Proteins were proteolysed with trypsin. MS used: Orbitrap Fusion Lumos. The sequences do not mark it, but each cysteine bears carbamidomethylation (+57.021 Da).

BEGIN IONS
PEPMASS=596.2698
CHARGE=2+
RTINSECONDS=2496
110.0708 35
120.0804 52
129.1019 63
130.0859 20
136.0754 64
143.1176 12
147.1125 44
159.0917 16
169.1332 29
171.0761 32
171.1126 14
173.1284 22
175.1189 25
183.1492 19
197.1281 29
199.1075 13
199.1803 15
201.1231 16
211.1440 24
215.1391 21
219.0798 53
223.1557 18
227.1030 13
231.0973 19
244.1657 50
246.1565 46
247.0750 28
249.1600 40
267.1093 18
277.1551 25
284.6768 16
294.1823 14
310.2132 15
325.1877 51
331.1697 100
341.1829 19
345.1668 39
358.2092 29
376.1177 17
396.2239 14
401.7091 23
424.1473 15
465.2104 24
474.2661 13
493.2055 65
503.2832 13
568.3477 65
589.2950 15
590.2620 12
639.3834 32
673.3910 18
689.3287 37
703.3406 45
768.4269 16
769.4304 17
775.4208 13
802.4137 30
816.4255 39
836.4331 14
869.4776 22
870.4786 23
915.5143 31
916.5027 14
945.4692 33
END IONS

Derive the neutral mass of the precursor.
Taking the proton mass 1.00728 off the m/z and then multiplying by 2 gives 1190.525 Da.

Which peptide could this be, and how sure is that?
DMELNDLN(+0.98)AR - secure

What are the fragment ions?
y1+ (175.1189), a2+ (219.0798), y2+ (246.1565), b2+ (247.0750), b3+ (376.1177), y4+ (474.2661), y5+ (589.2950), y6+ (703.3406), y7+ (816.4255), y8+ (945.4692)

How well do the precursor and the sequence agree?
Calculation gives m/z 596.2692, hence an error of +1.1 ppm.